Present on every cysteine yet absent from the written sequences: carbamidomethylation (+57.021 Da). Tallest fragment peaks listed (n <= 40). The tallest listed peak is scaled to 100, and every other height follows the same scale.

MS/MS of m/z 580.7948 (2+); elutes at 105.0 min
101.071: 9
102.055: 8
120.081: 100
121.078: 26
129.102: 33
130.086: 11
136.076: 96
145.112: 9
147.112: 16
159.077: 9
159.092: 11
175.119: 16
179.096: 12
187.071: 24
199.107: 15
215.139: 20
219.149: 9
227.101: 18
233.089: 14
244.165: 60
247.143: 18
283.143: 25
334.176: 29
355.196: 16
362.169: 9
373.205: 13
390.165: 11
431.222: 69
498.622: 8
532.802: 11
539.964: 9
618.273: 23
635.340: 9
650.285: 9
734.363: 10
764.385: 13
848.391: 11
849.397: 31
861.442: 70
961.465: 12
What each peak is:
- 147.11: y1
- 244.17: y2
- 373.21: y3
- 635.34: y5
- 764.39: y6
- 861.44: y7
- 431.22: y7++
- 187.07: b2
- 129.10: y1-H2O
- 130.09: y1-NH3
- 355.20: y3-H2O
- 159.08: a2
- 199.11: internal PE-CO
- 227.10: internal PE
- 390.17: internal PEY
- 618.27: internal PEYVE
- 102.06: Imm-E
- 136.08: Imm-Y
Call: ADLPEYVEPK
Reliability: confident
Other candidates: n/a
Chemical formula: C53H81N11O18
Calculated monoisotopic mass: 1159.5761 Da
Error: -0.9 ppm
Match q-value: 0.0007
Neutral mass: 1159.575 Da

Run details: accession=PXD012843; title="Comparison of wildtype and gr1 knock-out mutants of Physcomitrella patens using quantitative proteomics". The sample derives from Physcomitrium patens. Conditions of this sample: material: protonema; treatment: low light; mixed genotypes: wild type background (plastid roGFP2 sensor line) and gr1 knockout. Enzyme: trypsin. Data were collected with HCD fragmentation on Q Exactive.